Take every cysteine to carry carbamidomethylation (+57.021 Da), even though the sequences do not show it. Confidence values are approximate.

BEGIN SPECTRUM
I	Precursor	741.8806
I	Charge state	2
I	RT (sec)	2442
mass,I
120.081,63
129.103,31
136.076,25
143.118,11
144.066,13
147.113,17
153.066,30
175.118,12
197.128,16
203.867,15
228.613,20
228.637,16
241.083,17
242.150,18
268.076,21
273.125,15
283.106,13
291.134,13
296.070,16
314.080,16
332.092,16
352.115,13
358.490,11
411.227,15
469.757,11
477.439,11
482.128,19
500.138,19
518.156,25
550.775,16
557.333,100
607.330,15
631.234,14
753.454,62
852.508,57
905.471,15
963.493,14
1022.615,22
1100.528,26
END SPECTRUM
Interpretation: [+42.0106]-ECEGIVPVPLAEK
ID confidence: 85%
Not ruled out: something unlisted - 15%
Formula: C65H107N15O22S
Precursor error: +2.1 ppm
Matched intensity: 46%
Backbone bonds with an ion: 7 of 12
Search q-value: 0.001
From protein: Small ribosomal subunit protein bS6m (MRPS6, P82932)
Position in protein: 104-116
Peak assignments: y(5) (557.333); y(7) (753.454); y(8) (852.508); y(1)-H2O (129.103); b(4) (518.156); y(10) (1022.615); b(4)-H2O (500.138); y(1) (147.113); internal-VP (197.128); b(2) (332.092); b(2)-H2O (314.080); b(5) (631.234); a(1) (144.066)

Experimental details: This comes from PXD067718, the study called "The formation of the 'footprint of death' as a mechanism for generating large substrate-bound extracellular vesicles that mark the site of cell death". Species sampled: Homo sapiens. The sample: strain: A431; treatment: BH3-mimetic cocktail (ABT-737 plus S63845); dose: 2.5 µM ABT-737, 0.5 µM S63845. Digest: trypsin. Fragment spectra were generated by HCD and measured on Orbitrap Eclipse.